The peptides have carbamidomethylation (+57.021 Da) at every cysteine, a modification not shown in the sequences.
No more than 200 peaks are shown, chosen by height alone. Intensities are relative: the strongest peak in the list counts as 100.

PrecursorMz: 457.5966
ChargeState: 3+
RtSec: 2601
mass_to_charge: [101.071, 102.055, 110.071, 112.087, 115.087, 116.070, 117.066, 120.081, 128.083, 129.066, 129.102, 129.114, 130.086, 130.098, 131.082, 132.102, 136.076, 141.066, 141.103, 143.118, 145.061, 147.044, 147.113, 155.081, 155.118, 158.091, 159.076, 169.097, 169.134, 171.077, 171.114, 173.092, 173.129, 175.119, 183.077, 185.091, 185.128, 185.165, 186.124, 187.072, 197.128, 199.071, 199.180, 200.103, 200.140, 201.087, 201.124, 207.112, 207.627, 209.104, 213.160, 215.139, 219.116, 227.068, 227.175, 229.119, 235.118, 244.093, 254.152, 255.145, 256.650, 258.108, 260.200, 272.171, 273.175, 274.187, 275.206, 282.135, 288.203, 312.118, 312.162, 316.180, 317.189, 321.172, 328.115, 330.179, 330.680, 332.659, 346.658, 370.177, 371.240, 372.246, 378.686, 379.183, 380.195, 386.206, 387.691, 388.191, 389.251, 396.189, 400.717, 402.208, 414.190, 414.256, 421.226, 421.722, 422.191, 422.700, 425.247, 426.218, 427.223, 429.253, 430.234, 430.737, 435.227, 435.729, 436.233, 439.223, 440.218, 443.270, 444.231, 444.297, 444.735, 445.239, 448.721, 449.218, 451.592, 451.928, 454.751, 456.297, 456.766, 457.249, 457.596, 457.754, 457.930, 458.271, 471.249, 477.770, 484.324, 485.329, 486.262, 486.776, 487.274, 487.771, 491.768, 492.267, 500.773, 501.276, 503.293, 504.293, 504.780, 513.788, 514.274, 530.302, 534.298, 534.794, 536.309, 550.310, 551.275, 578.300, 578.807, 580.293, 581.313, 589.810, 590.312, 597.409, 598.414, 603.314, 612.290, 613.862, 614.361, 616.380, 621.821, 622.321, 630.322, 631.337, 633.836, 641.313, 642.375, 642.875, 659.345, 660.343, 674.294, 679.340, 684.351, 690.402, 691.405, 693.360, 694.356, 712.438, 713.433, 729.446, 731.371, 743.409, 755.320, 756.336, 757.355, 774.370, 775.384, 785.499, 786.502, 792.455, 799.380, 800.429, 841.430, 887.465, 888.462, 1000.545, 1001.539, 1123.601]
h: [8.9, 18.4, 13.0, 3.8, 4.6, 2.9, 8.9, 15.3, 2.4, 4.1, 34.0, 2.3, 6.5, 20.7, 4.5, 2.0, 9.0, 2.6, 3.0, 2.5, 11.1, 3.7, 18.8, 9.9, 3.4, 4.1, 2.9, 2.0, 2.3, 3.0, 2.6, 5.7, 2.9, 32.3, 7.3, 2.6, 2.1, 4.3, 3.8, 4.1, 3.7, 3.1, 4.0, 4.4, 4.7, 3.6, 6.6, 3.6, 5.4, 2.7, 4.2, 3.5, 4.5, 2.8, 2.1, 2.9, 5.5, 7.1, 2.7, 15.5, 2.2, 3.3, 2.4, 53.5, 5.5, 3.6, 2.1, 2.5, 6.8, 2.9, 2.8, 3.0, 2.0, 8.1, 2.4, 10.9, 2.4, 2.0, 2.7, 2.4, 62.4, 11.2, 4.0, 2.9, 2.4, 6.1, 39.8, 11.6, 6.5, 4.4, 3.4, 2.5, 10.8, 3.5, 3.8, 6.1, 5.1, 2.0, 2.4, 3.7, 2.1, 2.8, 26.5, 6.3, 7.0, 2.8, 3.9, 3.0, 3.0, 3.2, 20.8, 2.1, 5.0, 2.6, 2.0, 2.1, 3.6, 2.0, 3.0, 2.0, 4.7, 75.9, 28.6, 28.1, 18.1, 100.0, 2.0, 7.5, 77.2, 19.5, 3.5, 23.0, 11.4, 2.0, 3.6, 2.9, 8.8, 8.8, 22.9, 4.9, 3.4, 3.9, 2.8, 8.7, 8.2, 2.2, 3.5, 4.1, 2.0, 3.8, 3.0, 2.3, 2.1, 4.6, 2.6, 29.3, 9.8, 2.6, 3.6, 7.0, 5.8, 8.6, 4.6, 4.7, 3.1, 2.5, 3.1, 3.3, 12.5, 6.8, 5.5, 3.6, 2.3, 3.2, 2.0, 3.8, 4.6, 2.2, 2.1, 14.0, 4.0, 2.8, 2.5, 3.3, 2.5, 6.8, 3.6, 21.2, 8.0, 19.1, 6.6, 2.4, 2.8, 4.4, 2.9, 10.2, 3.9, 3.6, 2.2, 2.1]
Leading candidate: SGTRKEDLLVPR
Confidence: confident, 99%
Modifications: none
Chemical formula: C58H103N19O19
Calculated monoisotopic mass: 1369.7678 Da
Explained intensity: 45%
Bond coverage: 10 of 11
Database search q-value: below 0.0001
Interpreted peaks:
ion	m/z
y1+	175.119
y2+	272.171
y3+	371.240
y3++	186.124
y4+	484.324
y5+	597.409
y6+	712.438
y10++	613.862
y11++	642.375
b2+	145.061
b4+	402.208
b5+	530.302
b6+	659.345
b6++	330.179
b7+	774.370
b7++	387.691
b8+	887.465
b8++	444.231
b9+	1000.545
b9++	500.773
b10++	550.310
y1-NH3+	158.091
y2-NH3+	255.145
b5-H2O++	256.650
b6-H2O++	321.172
b7-NH3+	757.355
b7-H2O++	378.686
b7-NH3++	379.183
b8-H2O++	435.227
b9-H2O++	491.768
a2+	117.066
p-H2O+++	451.592
p+++	457.596
internal-GT-CO	131.082
internal-GT-H2O	141.066
internal-GT	159.076
internal-VP-CO	169.134
internal-LV-CO	185.165
internal-VP	197.128
internal-LL-CO	199.180
internal-DL-CO	201.124
internal-LV	213.160
internal-LL	227.175
internal-DL	229.119
internal-GTRK	443.270
imm. E	102.055
imm. R-NH3	112.087
imm. R	129.114
y2+ isotope	273.175
b6++ isotope	330.680
y3+ isotope	372.246
b7++ isotope	388.191
b8-H2O++ isotope	435.729
b8++ isotope	444.735
b8++ 2nd isotope	445.239
p-H2O+++ isotope	451.928
p+++ isotope	457.930
y4+ isotope	485.329
b9-H2O++ isotope	492.267
b9++ isotope	501.276
y5+ isotope	598.414
y10++ isotope	614.361
y11++ isotope	642.875
b6+ isotope	660.343
b8+ isotope	888.462

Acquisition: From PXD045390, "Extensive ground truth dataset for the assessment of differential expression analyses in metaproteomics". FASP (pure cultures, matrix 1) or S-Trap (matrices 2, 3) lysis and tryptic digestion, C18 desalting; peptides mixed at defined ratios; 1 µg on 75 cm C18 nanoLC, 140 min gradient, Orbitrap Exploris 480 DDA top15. Protein digestion was performed with trypsin. The mass spectrometer used was Orbitrap Exploris 480, with HCD as the fragmentation method.